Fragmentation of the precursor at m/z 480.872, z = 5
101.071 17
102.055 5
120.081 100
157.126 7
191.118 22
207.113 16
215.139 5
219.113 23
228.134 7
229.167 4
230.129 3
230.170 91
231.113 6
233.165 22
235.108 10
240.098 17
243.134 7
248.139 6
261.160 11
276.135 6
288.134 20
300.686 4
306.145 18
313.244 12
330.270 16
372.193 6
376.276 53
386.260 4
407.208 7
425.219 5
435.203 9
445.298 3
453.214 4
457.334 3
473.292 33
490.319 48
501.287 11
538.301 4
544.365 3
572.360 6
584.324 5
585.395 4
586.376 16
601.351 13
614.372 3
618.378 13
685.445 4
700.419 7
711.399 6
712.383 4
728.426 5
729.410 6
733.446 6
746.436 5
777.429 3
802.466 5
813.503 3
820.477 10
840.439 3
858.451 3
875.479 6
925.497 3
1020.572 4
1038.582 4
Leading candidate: FASFIDK(+229.16)VQFLEQQNK(+229.16), probability 99%
Modifications: a TMT 6/10/11-plex tag on K7 and a TMT 6/10/11-plex tag on K16; Elemental formula: C106[13C]8H176N24[15N]2O30; Monoisotopic mass: 2399.3255 Da; Share of listed intensity explained: 81%; Bonds covered: 9 of 15; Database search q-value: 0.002; Protein match: Keratin, type II cytoskeletal 4 (KRT4, P19013); Species: Homo sapiens; Observed mass: 2399.324 Da; Order not shown by the fragments: F1-A2, I5-K7, V8-L11
Peaks accounted for:
101.071 17 Imm-Q
102.055 5 Imm-E
120.081 100 Imm-F
157.126 7 ?
191.118 22 a2
207.113 16 internal SF-CO
215.139 5 internal LE-CO
219.113 23 b2
228.134 7 internal VQ
229.167 4 ?
230.129 3 ?
230.170 91 whole tag
231.113 6 ?
233.165 22 internal FI-CO
235.108 10 internal SF
240.098 17 ?
243.134 7 internal LE
248.139 6 internal QF-CO
261.160 11 internal FI
276.135 6 internal QF
288.134 20 b3-H2O
300.686 4 ?
306.145 18 b3
313.244 12 ?
330.270 16 ?
372.193 6 ?
376.276 53 y1
386.260 4 ?
407.208 7 ?
425.219 5 a4
435.203 9 b4-H2O
445.298 3 ?
453.214 4 b4
457.334 3 internal K(+229.16)V
473.292 33 y2-NH3
490.319 48 y2
501.287 11 ?
538.301 4 ?
544.365 3 ?
572.360 6 internal DK(+229.16)V
584.324 5 ?
585.395 4 internal K(+229.16)VQ
586.376 16 internal IDK(+229.16)
601.351 13 y3-NH3
614.372 3 ?
618.378 13 y3
685.445 4 internal IDK(+229.16)V
700.419 7 internal DK(+229.16)VQ
711.399 6 ?
712.383 4 ?
728.426 5 y4-H2O
729.410 6 y4-NH3
733.446 6 internal FIDK(+229.16)
746.436 5 y4
777.429 3 ?
802.466 5 ?
813.503 3 ?
820.477 10 ?
840.439 3 ?
858.451 3 y5-NH3
875.479 6 y5
925.497 3 ?
1020.572 4 b7-H2O
1038.582 4 b7

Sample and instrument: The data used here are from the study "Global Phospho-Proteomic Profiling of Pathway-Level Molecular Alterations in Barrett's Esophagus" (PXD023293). Derived from Homo sapiens. Experimental condition: material: esophageal biopsy; multiplexed: Barrett's esophagus, paired adjacent normal and non-Barrett's control biopsies. For digestion, trypsin was used. Spectra from Q Exactive HF-X. Fragments with a clear isotope pattern were recalculated as singly charged ions.